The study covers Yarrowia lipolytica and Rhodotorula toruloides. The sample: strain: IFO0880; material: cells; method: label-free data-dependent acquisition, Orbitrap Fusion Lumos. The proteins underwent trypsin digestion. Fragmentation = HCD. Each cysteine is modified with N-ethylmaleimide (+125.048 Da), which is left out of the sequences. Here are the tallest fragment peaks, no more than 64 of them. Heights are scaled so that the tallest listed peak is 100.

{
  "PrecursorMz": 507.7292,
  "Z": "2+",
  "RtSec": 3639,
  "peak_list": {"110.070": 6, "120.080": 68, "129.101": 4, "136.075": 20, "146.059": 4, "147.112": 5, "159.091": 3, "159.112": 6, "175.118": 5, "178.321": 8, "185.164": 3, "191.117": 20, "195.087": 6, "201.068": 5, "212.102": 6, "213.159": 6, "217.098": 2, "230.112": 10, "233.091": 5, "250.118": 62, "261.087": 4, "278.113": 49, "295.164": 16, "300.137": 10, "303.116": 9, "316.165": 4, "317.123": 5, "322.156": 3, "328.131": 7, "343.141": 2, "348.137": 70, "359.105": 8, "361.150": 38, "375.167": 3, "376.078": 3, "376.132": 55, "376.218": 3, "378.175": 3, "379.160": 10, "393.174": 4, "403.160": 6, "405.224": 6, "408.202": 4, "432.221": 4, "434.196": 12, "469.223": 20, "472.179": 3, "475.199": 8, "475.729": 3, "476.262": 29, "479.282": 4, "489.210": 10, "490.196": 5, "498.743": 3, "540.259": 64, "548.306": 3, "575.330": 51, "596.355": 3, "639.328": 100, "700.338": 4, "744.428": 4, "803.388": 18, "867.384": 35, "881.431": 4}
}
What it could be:
1) FCVAFM(ox)R | 99%
Monoisotopic mass: 1013.4463 Da; Precursor mass error: -2.4 ppm; Intensity explained: 59%; Backbone bonds with an ion: 6 of 6; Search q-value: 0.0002; Stretches of unproven order: none
Ion assignments:
175.12,y1
322.16,y2
469.22,y3
540.26,y4
639.33,y5
867.38,y6
434.20,y6 2+
376.13,b2
475.20,b3
405.22,y3-CH4SO
476.26,y4-CH4SO
575.33,y5-CH4SO
803.39,y6-CH4SO
348.14,a2
475.73,prec-CH4SO 2+
300.14,CV-CO internal
328.13,CV internal
120.08,F immonium